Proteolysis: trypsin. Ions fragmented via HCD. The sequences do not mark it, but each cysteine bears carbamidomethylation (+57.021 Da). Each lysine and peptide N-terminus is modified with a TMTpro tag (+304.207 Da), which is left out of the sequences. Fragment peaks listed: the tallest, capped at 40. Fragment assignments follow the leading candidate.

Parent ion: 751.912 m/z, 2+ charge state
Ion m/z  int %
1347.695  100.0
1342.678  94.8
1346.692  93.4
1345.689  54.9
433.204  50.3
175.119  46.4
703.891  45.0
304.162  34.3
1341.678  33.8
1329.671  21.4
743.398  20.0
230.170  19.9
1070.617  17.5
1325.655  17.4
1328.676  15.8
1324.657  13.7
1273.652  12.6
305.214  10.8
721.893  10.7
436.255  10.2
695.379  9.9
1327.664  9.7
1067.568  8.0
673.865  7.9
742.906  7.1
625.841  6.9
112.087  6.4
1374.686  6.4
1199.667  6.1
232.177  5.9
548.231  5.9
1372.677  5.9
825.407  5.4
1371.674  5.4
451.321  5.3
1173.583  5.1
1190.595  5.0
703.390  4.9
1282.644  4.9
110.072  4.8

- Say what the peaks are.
  y1 +R 175.119
y2 +E 304.162
y3 +E 433.204
y4 +D 548.231
y6 +SK 1067.568
b1 +M 436.255
b4 +SKD 1070.617
b5 +E 1199.667
precursor-18(2+) 742.906
precursor-17(2+) 743.398
imm. R-17 112.087
whole tag 305.214

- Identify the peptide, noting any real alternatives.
  MSKDEER, very strong

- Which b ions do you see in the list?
  b1, b4 and b5.

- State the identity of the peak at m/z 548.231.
  The annotation at m/z 548.231 is y4, which stands for the last 4 residues (DEER), charge 1+.

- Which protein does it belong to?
  Nuclear factor 1 X-type (NFIX, Q14938, Homo sapiens), residues 48 to 54; the same sequence is also encoded elsewhere (other genes: 2).